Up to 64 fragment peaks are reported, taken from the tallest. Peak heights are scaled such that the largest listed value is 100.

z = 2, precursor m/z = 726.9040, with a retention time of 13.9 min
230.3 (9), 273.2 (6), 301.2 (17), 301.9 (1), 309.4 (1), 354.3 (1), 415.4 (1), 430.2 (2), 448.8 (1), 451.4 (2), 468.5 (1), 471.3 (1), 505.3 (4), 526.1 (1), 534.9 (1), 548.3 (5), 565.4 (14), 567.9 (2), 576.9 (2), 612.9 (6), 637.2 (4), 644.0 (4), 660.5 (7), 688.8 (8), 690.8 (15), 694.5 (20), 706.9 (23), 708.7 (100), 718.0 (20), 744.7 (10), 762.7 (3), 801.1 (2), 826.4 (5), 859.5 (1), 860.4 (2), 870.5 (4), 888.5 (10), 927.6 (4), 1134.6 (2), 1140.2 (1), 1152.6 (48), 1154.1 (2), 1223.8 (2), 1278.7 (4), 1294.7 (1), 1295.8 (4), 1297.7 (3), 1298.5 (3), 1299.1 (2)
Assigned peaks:
565.4	y5
826.4	y8
927.6	y9
1152.6	y11
576.9	y11++
301.2	b1
888.5	b7
1278.7	b11
451.4	y4-NH3
548.3	y5-NH3
1134.6	y11-H2O
870.5	b7-H2O
273.2	a1
718.0	prec-H2O++
Peptide call: (tmt)-APQTSSSPPPVR
P(correct): 99%
Mods: a TMT 6/10/11-plex tag on the N-terminus
Formula: C60[13C]4H106N17[15N]O20
Intensity explained: 37%
Bonds covered: 5 of 11
Taxon: Homo sapiens
Precursor neutral mass: 1451.793 Da

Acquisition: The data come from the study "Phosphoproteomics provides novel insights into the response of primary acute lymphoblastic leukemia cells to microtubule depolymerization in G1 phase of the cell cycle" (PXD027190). Taxon: Homo sapiens. Sample conditions: strain: ALL-5 primary acute lymphoblastic leukemia cells; material: cells (G1 phase, elutriated); health: acute lymphoblastic leukemia; medium: Iscove's Modified Dulbecco's Medium with supplements; extract: phosphopeptide enriched (TiO2 and Fe-NTA). Cleaved with trypsin. Measured on Orbitrap Fusion Lumos. Fragments were measured at unit resolution, so match them within 0.5 m/z.